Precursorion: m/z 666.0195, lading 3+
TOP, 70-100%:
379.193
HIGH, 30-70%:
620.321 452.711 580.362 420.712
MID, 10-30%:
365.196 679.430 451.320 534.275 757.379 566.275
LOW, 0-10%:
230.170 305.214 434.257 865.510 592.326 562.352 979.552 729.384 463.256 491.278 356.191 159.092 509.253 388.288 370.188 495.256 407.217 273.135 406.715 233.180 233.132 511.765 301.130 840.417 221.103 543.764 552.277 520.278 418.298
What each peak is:
451.320,y1
580.362,y2
679.430,y3
865.510,y4
979.552,y5
434.257,b1
491.278,b2
620.321,b3
757.379,b4
379.193,b4^2
452.711,b5^2
509.253,b6^2
566.275,b7^2
562.352,y2-18
370.188,b4-18^2
840.417,b5-64
592.326,a3
729.384,a4
273.135,internal-NW-28
301.130,internal-NW
159.092,imm. W
305.214,whole tag
First choice: (tmtpro)-EGEHM(ox)INWVEK(tmtpro)
Confidence in the match: near certain, 99%
Mods: a TMTpro tag on the N-terminus, oxidation on M5 and a TMTpro tag on K11
Formula: C76[13C]14H140N18[15N]4O26S
Monoisotopic mass: 1995.0381 Da
Precursor error: -0.7 ppm
Bond coverage: 10 of 10
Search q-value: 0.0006
Stretches of unproven order: none

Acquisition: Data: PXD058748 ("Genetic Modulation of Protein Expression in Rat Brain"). Sample: Rattus norvegicus. Sample details: material: whole brain. The sample was digested using trypsin. Setup: Orbitrap Fusion, HCD.